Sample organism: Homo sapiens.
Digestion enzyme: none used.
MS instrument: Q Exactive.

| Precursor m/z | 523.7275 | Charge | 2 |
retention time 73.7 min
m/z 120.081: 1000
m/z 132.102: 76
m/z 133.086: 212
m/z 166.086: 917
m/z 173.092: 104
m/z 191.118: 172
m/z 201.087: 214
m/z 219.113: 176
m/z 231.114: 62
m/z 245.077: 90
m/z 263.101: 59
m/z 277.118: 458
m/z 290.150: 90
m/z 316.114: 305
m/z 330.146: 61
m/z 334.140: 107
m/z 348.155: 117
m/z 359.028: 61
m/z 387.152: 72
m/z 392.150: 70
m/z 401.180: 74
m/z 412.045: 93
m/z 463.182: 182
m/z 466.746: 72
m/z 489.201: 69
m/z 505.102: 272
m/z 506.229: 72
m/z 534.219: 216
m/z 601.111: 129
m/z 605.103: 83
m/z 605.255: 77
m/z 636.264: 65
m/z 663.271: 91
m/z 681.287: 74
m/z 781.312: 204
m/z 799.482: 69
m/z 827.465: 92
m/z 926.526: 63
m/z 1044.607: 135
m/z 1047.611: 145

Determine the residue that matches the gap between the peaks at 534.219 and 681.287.
The spacing of 147.068 matches phenylalanine (F), whose residue mass is 147.068.

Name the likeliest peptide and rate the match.
1) AFDEAFAEF	very strong

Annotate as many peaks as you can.
120.081 is imm(F) | 166.086 is y1 | 173.092 is EA-CO internal | 191.118 is a2 | 201.087 is EA internal | 219.113 is b2 | 245.077 is DE internal | 263.101 is FD internal | 277.118 is y2-H2O | 290.150 is AFA internal | 316.114 is DEA internal | 334.140 is b3 | 348.155 is y3-H2O | 463.182 is b4 | 534.219 is b5 | 663.271 is b6-H2O | 681.287 is b6

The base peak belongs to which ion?
Ion imm(F) is the peak at m/z 120.081: the immonium ion of phenylalanine.

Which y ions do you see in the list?
y1.